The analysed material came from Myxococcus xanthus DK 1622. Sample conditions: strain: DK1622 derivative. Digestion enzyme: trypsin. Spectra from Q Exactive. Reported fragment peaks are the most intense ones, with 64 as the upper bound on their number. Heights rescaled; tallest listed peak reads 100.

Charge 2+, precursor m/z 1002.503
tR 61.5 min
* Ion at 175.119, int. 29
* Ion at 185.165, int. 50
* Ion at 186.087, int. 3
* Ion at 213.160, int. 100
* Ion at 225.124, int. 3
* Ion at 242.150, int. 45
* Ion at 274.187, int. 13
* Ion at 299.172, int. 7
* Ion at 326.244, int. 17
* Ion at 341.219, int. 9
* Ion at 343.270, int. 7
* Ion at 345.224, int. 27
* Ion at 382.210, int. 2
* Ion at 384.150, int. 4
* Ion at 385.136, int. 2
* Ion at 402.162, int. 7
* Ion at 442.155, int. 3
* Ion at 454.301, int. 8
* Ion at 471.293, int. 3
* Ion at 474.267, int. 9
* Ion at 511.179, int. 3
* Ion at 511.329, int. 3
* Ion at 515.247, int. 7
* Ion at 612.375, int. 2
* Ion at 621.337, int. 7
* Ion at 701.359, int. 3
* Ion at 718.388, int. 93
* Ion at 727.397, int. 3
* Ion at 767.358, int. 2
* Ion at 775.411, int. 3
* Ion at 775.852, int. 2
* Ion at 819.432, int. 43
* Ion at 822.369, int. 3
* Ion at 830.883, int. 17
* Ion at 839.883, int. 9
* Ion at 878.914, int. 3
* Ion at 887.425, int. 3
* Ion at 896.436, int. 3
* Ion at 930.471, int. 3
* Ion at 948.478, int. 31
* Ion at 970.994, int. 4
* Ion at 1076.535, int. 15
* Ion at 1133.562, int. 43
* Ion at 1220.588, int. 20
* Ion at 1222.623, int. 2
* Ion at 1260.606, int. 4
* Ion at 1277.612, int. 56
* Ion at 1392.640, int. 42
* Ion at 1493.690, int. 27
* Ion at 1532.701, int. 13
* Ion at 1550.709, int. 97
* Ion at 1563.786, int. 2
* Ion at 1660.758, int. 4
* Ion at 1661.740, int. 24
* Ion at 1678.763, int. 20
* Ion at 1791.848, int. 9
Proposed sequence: LVIQGTDGSGQETPFEAVR
Posterior probability: 99%
Mods: none
Formula: C86H138N24O31
Monoisotopic mass: 2002.9960 Da
Intensity explained: 94%
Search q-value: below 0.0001
Taxon: Myxococcus xanthus
Precursor neutral mass: 2002.991 Da
Fragment annotation: 213.16: b2, 1550.71: y15, 718.39: y6, 1277.61: y12, 185.17: a2, 242.15: internal IQ, 1133.56: y10, 819.43: y7, 1392.64: y13, 948.48: y8, 175.12: y1, 1493.69: y14, 345.22: y3, 1661.74: y16-17, 1220.59: y11, 1678.76: y16, 326.24: b3, 830.88: y16-18^2+, 1076.54: y9, 274.19: y2, 1532.70: y15-18, 1791.85: y17, 474.27: y4, 839.88: y16^2+, 341.22: internal VIQ, 454.30: b4, 402.16: internal QGTD, 621.34: y5, 299.17: internal IQG, 1660.76: y16-18, 727.40: b7, 186.09: internal QG, 511.33: b5, 896.44: y17^2+, 887.43: y17-18^2+, 701.36: y6-17, 930.47: y8-18, 612.38: b6, 775.85: y15^2+